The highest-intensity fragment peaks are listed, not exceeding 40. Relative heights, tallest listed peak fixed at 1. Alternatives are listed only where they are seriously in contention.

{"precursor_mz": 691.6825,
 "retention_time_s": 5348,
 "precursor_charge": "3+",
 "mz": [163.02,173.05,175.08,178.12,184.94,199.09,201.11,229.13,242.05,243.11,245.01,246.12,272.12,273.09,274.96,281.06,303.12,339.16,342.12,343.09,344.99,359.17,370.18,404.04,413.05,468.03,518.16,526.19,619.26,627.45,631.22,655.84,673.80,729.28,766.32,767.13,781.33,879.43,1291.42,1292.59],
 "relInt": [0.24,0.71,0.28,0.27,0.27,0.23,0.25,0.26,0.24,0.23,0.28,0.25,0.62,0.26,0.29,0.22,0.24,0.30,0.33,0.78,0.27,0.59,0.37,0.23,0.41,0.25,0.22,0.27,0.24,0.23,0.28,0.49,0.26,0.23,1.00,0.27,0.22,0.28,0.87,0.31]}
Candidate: (+43.01)-EVALGVGIPEDAIFTMPDR (90%)
Modifications: carbamylation on the N-terminus
Theoretical neutral mass: 2072.0248 Da
Explained intensity: 45%
Neutral mass: 2072.026 Da
Assigned peaks:
173.05  b1
175.08  y1
272.12  b2
343.09  b3
370.18  y3-NH3
518.16  y4
619.26  y5
766.32  y6
767.13  y6 M+1
781.33  y14++
879.43  y7 or b9
1291.42  y11
1292.59  y11 M+1

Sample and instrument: The digest was prepared with trypsin. Frag. method: HCD. Fragment tolerance: 0.5 m/z.